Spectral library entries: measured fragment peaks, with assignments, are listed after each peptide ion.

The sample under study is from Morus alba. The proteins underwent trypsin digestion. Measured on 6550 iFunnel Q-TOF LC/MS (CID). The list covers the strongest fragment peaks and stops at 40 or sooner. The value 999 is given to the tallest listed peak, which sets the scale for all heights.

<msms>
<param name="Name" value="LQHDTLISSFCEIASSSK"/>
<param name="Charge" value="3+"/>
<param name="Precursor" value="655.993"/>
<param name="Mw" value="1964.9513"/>
<mass_to_charge>60.04 72.08 74.06 86.09 120.08 157.06 207.11 315.12 321.18 344.18 378.20 397.73 402.21 408.21 433.26 479.25 480.24 497.23 532.32 558.29 564.75 592.33 615.93 623.29 639.47 644.32 650.33 708.36 721.37 763.39 795.39 798.42 821.45 824.38 869.89 908.48 971.45 995.52 1058.46 1145.51</mass_to_charge>
<int>60 64 70 999 205 86 99 68 72 61 131 59 62 85 78 211 89 71 77 56 62 166 71 71 88 69 96 145 134 57 57 63 76 225 61 71 62 65 71 93</int>
<label>"S immonium" "" "" "L/I immonium" "F immonium" "" "" "" "y3" "" "" "" "" "y4" "" "y5" "" "" "" "" "y11-17^2" "y6" "" "b11^2" "" "" "" "b6" "y7" "" "" "" "b7" "y8" "" "b8" "y9" "b9" "y10" "y11"</label>
</msms>
Match probability: 99%